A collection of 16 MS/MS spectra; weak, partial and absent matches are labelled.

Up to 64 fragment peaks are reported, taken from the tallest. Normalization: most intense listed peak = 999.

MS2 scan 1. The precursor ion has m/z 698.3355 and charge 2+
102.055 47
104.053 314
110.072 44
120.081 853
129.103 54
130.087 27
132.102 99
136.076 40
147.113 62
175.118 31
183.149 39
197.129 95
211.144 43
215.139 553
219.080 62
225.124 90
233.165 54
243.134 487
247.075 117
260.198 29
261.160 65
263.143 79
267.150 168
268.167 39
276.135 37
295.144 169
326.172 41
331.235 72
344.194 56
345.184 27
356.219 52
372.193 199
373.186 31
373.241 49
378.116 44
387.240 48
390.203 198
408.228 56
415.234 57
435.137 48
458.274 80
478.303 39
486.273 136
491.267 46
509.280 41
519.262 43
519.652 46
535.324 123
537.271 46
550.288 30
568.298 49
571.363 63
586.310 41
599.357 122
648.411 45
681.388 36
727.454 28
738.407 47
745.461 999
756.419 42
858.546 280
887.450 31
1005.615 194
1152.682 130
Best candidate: ELLETLGMMDML
Match confidence: firm
Modified residues: none; Chemical formula: C59H102N12O20S3; Calculated mass: 1394.6495 Da; Cleavages seen: 7 of 11; Cleavage: one end was not made by the enzyme
Annotation:
mz,ion
215.14,a2
243.13,b2
104.05,imm(M)
132.10,y1
225.12,b2-H2O
263.14,y2
356.22,b3
568.30,b5-H2O
435.14,GMMD internal
738.41,b7-H2O
102.06,a1
378.12,MMD internal
756.42,b7
586.31,b5
681.39,b6-H2O
887.45,b8

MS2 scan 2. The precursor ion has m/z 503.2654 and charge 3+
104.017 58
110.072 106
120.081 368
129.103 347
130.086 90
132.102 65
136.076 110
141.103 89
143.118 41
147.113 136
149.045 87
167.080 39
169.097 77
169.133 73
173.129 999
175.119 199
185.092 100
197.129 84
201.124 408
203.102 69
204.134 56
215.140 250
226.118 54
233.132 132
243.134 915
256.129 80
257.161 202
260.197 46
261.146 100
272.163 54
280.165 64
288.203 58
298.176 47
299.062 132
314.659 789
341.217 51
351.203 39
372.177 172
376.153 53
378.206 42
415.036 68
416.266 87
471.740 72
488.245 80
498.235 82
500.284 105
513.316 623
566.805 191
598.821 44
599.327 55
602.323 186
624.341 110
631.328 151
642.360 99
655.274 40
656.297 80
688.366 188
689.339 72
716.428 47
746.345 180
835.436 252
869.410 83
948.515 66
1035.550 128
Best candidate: EMVLSEKASGSTLR
Match confidence: tentative
Annotation:
mz,ion
175.12,y1
602.32,y6-H2O
1035.55,y10
624.34,y12^2
488.25,b9^2
948.52,y9
288.20,y2

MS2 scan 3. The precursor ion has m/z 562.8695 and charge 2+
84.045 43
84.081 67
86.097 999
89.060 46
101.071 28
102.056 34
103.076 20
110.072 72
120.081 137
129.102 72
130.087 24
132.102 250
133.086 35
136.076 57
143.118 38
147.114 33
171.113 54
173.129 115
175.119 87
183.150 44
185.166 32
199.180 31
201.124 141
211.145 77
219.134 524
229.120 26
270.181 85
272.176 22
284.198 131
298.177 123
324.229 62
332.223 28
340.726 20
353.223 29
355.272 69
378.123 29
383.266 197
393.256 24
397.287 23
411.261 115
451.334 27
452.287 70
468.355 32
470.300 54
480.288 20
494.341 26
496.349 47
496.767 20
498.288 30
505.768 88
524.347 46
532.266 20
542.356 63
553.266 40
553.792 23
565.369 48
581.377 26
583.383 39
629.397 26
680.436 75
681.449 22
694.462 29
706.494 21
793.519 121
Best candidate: IGLVISPLISL
Match confidence: firm
Modified residues: none; Chemical formula: C54H97N11O14; Calculated mass: 1123.7216 Da; Cleavages seen: 9 of 10; Cleavage: one end was not made by the enzyme
Annotation:
mz,ion
86.10,imm(L/I)
219.13,y2
132.10,y1
383.27,b4
201.12,y2-H2O
284.20,b3
298.18,ISP internal
793.52,b8
411.26,ISPL internal
270.18,GLV internal
211.15,PL internal
680.44,b7
355.27,a4
542.36,y5
324.23,PLI internal
171.11,b2
565.37,b6-H2O
496.35,b5
524.35,y5-H2O
183.15,PL-CO internal
583.38,b6
143.12,a2
468.36,a5

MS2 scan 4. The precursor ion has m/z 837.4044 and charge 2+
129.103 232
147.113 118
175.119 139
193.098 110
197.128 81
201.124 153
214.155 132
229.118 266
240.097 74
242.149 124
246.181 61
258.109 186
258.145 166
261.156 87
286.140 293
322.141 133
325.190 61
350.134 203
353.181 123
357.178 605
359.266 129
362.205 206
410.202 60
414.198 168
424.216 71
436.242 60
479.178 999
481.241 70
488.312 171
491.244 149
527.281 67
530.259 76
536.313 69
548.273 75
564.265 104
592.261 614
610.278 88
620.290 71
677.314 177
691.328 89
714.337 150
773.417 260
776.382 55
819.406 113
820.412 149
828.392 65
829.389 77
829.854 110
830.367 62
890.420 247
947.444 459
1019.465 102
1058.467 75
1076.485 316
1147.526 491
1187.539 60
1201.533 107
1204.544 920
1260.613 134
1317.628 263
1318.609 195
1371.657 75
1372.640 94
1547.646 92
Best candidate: VEQLGAEGNVEE(cam)SQK
Match confidence: tentative
Could also be: VEQLGAEGNVE(cam)ESQK - speculative
Annotation (first sequence):
mz,ion
1204.54,y11
357.18,b3
1147.53,y10
947.44,y8
1076.49,y9
229.12,b2
1317.63,y12
890.42,y7
129.10,y1-H2O
362.21,y3
258.11,EQ internal
677.31,y5
258.15,y2-NH3
201.12,a2
714.34,y13-H2O^2
214.16,QL-CO internal
242.15,QL internal
147.11,y1
530.26,y4-H2O
548.27,y4
1058.47,y9-H2O
240.10,EQ-H2O internal
527.28,b5
828.39,precursor-H2O^2
776.38,y6

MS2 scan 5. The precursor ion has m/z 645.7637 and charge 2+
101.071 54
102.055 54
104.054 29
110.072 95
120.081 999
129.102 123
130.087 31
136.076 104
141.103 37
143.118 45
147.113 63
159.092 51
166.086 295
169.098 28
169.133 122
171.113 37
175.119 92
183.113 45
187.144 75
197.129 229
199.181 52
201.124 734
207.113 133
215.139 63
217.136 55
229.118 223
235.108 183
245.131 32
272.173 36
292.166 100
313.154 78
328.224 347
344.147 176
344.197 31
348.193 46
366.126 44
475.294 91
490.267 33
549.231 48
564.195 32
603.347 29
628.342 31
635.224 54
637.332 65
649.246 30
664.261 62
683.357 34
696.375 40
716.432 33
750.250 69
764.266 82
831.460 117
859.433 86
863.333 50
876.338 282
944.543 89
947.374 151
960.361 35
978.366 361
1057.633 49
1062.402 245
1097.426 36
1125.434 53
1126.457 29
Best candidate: DLDAPDDVDFF + a sodium ion in place of a proton (+21.982 Da) (site open)
Match confidence: good
Annotation:
mz,ion
120.08,imm(F)
201.12,a2
978.37,b9
166.09,y1
876.34,y7
1062.40,y9
229.12,b2
344.15,b3
947.37,y8
313.15,y2
664.26,y5
1125.43,b10
549.23,y4
141.10,AP-CO internal
960.36,b9-H2O
564.20,PDDVD(na) internal
169.10,AP internal

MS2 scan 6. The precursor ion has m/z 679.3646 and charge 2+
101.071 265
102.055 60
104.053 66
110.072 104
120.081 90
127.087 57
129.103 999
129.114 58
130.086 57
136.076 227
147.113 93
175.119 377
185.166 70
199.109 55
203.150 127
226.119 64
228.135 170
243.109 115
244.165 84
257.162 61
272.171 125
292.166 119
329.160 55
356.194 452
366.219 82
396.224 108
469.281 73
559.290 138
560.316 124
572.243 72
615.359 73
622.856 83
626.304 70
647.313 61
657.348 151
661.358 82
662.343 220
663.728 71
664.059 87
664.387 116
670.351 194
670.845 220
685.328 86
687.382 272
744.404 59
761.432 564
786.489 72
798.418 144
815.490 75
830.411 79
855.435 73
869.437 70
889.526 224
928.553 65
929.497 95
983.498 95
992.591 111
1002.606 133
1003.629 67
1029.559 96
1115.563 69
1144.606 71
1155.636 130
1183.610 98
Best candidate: (cam)-RDNELIGQTVR
Match confidence: tentative
Could also be: RD(cam)NELIGQTVR - speculative
Annotation (first sequence):
mz,ion
175.12,y1
101.07,imm(Q)
670.85,precursor-NH3^2
670.35,precursor-H2O^2
798.42,b6
560.32,y5
1183.61,b10
1029.56,y9
983.50,b8
685.33,b5
855.44,b7
572.24,b4
786.49,y7
1144.61,y10
257.16,y2-NH3
102.06,imm(E)
129.11,imm(R)
329.16,b2

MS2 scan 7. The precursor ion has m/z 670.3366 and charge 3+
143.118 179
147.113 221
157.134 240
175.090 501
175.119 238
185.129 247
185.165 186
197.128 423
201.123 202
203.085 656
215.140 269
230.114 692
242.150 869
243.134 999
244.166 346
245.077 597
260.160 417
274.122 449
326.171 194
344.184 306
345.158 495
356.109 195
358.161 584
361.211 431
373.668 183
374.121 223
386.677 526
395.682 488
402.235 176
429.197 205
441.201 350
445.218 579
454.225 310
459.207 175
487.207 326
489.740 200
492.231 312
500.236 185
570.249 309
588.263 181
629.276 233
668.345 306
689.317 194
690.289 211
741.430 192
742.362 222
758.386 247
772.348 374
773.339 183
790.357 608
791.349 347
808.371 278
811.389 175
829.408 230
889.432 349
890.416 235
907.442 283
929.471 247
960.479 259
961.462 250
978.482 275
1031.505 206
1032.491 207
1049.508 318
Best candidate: MAAAFNTTVAALEDELTQL
Match confidence: firm
Modified residues: none; Chemical formula: C87H141N21O31S; Calculated mass: 2007.9823 Da; Cleavages seen: 10 of 18; Cleavage: one end was not made by the enzyme
Annotation:
mz,ion
243.13,y2-NH3
242.15,y2-H2O
230.11,TQ internal
203.09,b2
790.36,b8-H2O
245.08,ED internal
358.16,LED internal
175.09,a2
345.16,b4
274.12,b3
361.21,y3
197.13,LT-H2O internal
260.16,y2
889.43,b9-H2O
791.35,b8-NH3
487.21,LEDE internal
1049.51,b11
492.23,b5
344.18,y3-NH3
907.44,b9
808.37,b8
978.48,b10
215.14,LT internal
960.48,y8
961.46,b10-NH3
185.13,AL internal
157.13,AL-CO internal
890.42,b9-NH3
829.41,y7-H2O
374.12,EDE internal
690.29,b7-NH3
1032.49,b11-NH3
1031.51,y9
429.20,ALED internal
201.12,TV internal
356.11,EDE-H2O internal
689.32,b7-H2O
588.26,b6-H2O
459.21,DELT internal

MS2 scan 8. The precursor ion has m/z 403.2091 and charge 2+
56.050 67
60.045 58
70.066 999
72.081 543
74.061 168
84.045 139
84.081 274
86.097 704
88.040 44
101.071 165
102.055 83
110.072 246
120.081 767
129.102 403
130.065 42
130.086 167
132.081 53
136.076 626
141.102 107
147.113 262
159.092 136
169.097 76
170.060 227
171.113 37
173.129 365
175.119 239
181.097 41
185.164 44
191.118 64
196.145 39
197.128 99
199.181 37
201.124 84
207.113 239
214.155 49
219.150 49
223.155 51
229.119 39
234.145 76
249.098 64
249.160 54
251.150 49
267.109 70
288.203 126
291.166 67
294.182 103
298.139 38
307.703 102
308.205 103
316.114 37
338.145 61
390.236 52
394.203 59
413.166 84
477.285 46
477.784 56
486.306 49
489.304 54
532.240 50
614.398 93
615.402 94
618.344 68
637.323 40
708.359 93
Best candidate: PAEDVFK
Match confidence: fair
Annotation:
mz,ion
70.07,imm(P)
120.08,imm(F)
72.08,imm(V)
129.10,y1-H2O
84.08,imm(K-NH3)
147.11,y1
130.09,y1-NH3
84.05,imm(E-H2O)
141.10,a2
294.18,y2
708.36,y6
413.17,b4
102.06,imm(E)
169.10,b2
394.20,precursor-H2O^2
88.04,imm(D)
637.32,y5
298.14,b3
316.11,AED internal

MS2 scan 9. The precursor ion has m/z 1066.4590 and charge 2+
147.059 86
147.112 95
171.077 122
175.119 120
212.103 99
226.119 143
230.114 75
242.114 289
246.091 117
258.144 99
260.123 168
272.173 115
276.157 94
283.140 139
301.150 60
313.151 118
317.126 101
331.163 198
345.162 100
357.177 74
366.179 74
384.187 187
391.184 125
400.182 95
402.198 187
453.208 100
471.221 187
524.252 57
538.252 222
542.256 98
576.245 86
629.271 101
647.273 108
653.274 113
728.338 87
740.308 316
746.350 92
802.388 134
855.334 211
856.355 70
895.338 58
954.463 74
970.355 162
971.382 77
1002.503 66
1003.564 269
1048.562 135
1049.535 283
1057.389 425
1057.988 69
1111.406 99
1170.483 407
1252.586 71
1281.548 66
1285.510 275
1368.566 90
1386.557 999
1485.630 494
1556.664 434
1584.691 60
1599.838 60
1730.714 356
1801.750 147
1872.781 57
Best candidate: TSAAAC(pam)AVTDLSDDSDFDEK
Match confidence: fair
Annotation:
mz,ion
1386.56,y12
1485.63,y13
1556.66,y14
1057.39,y9
1170.48,y10
1730.71,y15
740.31,y6
242.11,b3-H2O
1285.51,y11
538.25,y4
855.33,y7
331.16,b4
384.19,b5-H2O
402.20,b5
260.12,b3
970.36,y8
1801.75,y16
391.18,y3
171.08,b2-H2O
313.15,b4-H2O
246.09,AC(pam) internal
653.27,y5
647.27,b7
317.13,AAC(pam) internal
629.27,b7-H2O
345.16,C(pam)AV internal
212.10,SAA-H2O internal
258.14,y2-H2O
147.11,y1
276.16,y2
746.35,b8
1368.57,y12-H2O
728.34,b8-H2O
576.25,b6
230.11,SAA internal
301.15,SAAA internal
1872.78,y17

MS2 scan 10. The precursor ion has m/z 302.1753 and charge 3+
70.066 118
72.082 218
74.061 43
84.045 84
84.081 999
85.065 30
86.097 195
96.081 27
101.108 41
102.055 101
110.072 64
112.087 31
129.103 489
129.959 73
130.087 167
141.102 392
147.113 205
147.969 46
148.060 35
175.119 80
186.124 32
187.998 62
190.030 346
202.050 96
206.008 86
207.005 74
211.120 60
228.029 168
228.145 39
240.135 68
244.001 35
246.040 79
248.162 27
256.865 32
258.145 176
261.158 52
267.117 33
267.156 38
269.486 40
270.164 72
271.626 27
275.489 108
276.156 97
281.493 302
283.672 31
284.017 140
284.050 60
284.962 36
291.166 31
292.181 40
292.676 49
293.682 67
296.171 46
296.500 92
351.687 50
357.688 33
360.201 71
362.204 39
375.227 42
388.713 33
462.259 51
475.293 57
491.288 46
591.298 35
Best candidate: (cam)-KKESVEK
Match confidence: tentative
Could also be: K(cam)KESVEK - speculative; KK(cam)ESVEK - speculative
Annotation (first sequence):
mz,ion
84.08,imm(K-NH3)
129.10,y1-H2O
72.08,imm(V)
147.11,y1
258.15,y2-H2O
130.09,y1-NH3
102.06,imm(E)
276.16,y2
296.50,precursor-NH3^3
84.05,imm(E-H2O)
360.20,y6^2
462.26,y4
351.69,y6-NH3^2
296.17,precursor-H2O^3
74.06,y1^2
375.23,y3
101.11,imm(K)
591.30,y5
186.12,b1

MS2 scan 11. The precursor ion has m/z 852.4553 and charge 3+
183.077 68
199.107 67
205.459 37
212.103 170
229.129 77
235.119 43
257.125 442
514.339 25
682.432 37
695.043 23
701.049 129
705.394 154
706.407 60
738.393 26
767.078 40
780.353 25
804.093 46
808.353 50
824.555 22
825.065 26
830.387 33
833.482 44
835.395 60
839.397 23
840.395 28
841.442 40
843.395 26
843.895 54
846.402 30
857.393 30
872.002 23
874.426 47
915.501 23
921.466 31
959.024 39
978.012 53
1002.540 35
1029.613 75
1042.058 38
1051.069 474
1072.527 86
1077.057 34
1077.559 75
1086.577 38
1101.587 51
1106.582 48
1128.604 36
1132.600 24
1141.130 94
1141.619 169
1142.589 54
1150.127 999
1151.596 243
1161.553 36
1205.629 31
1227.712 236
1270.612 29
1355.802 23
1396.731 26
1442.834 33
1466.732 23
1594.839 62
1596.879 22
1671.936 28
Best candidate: (cam)-AQPTPSSSATQSKPTPVKPNYALK
Match confidence: fair
Annotation:
mz,ion
1150.13,y22^2
1051.07,y20^2
257.13,b2
1227.71,y11
212.10,PN internal
1141.62,y22-NH3^2
705.39,y6
1141.13,y22-H2O^2
229.13,a2
1029.61,y9
199.11,PT internal
1101.59,y21^2
833.48,y7
767.08,y22^3
959.02,y18^2
1042.06,y20-H2O^2
1002.54,y19^2
1442.83,y13
1205.63,y23-NH3^2
1671.94,y15
872.00,y16^2
1355.80,y12
915.50,y17^2

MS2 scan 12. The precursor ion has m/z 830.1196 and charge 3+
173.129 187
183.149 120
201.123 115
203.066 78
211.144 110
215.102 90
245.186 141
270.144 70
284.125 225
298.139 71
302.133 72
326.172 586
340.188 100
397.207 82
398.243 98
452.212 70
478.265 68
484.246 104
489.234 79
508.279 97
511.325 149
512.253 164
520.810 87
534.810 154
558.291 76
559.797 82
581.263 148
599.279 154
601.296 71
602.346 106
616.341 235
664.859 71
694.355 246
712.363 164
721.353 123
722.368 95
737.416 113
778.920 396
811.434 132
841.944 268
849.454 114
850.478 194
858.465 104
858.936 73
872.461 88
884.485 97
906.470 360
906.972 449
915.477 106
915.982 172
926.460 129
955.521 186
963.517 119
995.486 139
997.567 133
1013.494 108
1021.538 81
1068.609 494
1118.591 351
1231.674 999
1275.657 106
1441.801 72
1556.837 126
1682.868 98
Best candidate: IPTAKPELFAYPLDWSIVDSIL
Match confidence: firm
Modified residues: none; Chemical formula: C120H182N24O33; Calculated mass: 2487.3301 Da; Cleavages seen: 11 of 21; Cleavage: one end was not made by the enzyme
Annotation:
mz,ion
1231.67,b11
326.17,PLD internal
1068.61,b10
906.97,b16-NH3^2
778.92,b14^2
906.47,b16-H2O^2
616.34,b11^2
284.13,VDS-H2O internal
173.13,SI-CO internal
915.98,b16^2 iso1
712.36,PLDWSI internal
512.25,PLDW internal
534.81,b10^2
599.28,PLDWS internal
511.33,b5
245.19,y2
997.57,b9
1556.84,b14
721.35,PELFAY internal
183.15,a2
963.52,b17-NH3^2
201.12,SI internal
737.42,b7
211.14,b2
915.48,b16^2
340.19,PEL internal
398.24,PTAK internal
215.10,VD internal
489.23,YPLD internal
203.07,DS internal
558.29,PELFA internal
1441.80,b13
302.13,VDS internal
664.86,b12^2
270.14,PTA internal

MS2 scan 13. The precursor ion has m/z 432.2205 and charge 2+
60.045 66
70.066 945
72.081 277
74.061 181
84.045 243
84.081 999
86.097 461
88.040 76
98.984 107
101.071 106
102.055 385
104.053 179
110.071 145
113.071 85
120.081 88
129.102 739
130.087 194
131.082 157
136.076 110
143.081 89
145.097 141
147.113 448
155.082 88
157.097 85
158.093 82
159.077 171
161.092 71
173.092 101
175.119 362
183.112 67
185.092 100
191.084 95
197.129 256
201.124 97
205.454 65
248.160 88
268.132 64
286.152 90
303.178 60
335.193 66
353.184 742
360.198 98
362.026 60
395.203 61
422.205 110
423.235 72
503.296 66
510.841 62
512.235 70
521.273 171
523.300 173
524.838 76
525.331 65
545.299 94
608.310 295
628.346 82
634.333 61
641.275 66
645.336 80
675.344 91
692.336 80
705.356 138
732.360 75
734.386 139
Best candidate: ASPSVTC(pam)K
Match confidence: fair
Annotation:
mz,ion
84.08,imm(K-NH3)
70.07,imm(P)
353.18,y6^2
129.10,y1-H2O
147.11,y1
608.31,y5
72.08,imm(V)
130.09,y1-NH3
74.06,imm(T)
159.08,b2
521.27,y4
131.08,a2
705.36,y6
422.21,y3
60.05,imm(S)

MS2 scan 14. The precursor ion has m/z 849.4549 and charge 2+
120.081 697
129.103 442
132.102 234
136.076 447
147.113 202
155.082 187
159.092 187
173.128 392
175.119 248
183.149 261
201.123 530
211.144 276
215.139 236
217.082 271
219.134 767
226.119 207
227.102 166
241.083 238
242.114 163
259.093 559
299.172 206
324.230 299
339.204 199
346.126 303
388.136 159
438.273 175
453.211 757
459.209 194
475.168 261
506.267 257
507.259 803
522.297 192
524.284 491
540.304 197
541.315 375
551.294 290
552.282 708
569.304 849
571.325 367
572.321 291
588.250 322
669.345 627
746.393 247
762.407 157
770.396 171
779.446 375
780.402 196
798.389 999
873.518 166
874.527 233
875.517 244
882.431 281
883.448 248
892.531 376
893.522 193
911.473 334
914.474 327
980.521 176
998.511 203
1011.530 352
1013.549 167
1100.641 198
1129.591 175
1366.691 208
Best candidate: QGLNGVPILSEEELSL
Match confidence: good
Modified residues: none; Chemical formula: C74H124N18O27; Calculated mass: 1696.8883 Da; Cleavages seen: 7 of 15; Cleavage: one end was not made by the enzyme
Annotation:
mz,ion
569.30,b6
219.13,y2
453.21,b5-NH3
552.28,b6-NH3
669.35,PILSEE internal
201.12,y2-H2O
892.53,b9
779.45,b8
346.13,SEE internal
324.23,PIL internal
551.29,b6-H2O
475.17,SEEE internal
132.10,y1
874.53,b9-H2O
1366.69,b13
299.17,b3
540.30,PILSE internal
459.21,LSEE internal
1129.59,y10
388.14,EEE internal
762.41,b8-NH3

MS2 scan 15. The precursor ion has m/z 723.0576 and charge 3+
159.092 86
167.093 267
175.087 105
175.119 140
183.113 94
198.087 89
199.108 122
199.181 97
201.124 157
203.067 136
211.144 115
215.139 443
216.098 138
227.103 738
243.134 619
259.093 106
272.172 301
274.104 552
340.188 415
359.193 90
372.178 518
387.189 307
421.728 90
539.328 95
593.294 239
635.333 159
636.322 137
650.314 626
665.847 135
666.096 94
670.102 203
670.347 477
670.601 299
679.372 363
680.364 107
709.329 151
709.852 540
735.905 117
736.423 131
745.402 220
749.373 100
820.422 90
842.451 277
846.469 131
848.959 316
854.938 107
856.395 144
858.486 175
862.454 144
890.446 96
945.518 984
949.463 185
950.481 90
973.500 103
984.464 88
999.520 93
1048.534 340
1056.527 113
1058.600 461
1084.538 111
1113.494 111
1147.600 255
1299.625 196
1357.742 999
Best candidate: IEEVPELPLVVED(-h2o)KVEGYK
Match confidence: tentative
Could also be: IEEVPELPLVVEDKVE(-h2o)GYK - speculative; IEEVPELPLVVE(-h2o)DKVEGYK - speculative
Annotation (first sequence):
mz,ion
1357.74,y12
243.13,b2
372.18,b3
215.14,a2
340.19,PEL internal
679.37,y12^2
1048.53,y9
848.96,y15^2
1147.60,y10
949.46,y8
735.91,y13^2
820.42,y7

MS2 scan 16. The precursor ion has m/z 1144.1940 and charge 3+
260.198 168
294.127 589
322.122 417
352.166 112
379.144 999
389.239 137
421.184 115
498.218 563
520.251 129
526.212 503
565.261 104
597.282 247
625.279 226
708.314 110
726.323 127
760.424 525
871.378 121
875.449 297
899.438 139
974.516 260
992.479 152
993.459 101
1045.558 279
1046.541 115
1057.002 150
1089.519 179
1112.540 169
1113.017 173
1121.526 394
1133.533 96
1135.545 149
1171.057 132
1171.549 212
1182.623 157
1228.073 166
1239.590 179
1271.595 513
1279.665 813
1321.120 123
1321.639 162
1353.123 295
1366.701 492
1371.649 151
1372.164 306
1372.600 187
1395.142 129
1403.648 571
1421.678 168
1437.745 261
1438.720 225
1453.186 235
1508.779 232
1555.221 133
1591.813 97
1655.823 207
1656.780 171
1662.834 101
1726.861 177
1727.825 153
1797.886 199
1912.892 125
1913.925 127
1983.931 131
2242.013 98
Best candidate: C(pam)FGFVTYSNVEEADAAM(ox)AASPHAVDGNTVELK
Match confidence: fair
Annotation:
mz,ion
379.14,b3
1279.67,y12
294.13,a2
1403.65,y27^2
498.22,a4
760.42,y7
1271.60,y25^2
526.21,b4
1366.70,y13
322.12,b2
1121.53,y22^2
875.45,y8
1353.12,y26^2
1045.56,y10
1437.75,y14
974.52,y9
1453.19,y28^2
1508.78,y15
625.28,b5
1171.55,y23^2 iso1
1655.82,y16
1797.89,y18
1089.52,y22-CH4SO^2
1239.59,y25-CH4SO^2
1726.86,y17
1113.02,y22-NH3^2
260.20,y2
1228.07,y24^2
1182.62,y11
992.48,y20^2
1371.65,y27-CH4SO^2
1057.00,y21^2
899.44,y18^2
389.24,y3
1555.22,y30^2
1171.06,y23^2
1983.93,y20
1395.14,y27-NH3^2
520.25,PHAVD internal
726.32,b6
1912.89,y19
1321.12,y26-CH4SO^2
871.38,b7-H2O
352.17,FGF internal
708.31,b6-H2O
2242.01,y22
1591.81,y16-CH4SO

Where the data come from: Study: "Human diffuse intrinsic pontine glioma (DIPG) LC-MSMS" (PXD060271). The sample comes from Homo sapiens. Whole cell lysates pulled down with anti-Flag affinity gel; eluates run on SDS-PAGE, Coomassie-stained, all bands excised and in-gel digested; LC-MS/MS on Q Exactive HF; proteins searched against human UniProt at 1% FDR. The digesting enzyme was trypsin. Mass spectrometer: Q Exactive HF. Fragmentation method: HCD.